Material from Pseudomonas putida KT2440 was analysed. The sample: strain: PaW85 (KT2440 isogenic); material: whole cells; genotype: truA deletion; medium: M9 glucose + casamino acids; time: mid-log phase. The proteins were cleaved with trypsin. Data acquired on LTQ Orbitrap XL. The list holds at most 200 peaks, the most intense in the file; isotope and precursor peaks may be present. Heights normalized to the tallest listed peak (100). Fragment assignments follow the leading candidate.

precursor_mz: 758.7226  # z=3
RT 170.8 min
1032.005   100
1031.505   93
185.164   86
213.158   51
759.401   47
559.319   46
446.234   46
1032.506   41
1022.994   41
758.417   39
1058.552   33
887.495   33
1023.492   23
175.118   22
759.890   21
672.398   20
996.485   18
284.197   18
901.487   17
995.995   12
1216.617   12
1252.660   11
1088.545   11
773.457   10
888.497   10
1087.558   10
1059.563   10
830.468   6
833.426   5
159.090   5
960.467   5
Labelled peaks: 175.118 y1, 446.234 y4, 559.319 y5, 672.398 y6, 773.457 y7, 830.468 y8, 887.495 y9, 1058.552 y11, 960.467 y17 2+, 995.995 y18 2+, 1031.505 y19 2+, 213.158 b2, 284.197 b3, 901.487 b8, 1087.558 b9, 1216.617 b10, 1022.994 y19-NH3 2+, 185.164 a2, 1059.563 a9, 159.090 immonium W, 888.497 y9 iso1, 1023.492 y19-NH3 2+ iso1, 1032.005 y19 2+ iso1, 1032.506 y19 2+ iso2
Sequences that fit: {"VLAAFRQDWEGNGGTLLAAER": "50%", "VLAAFRQDWEGNGGTIIAAER": "50%"}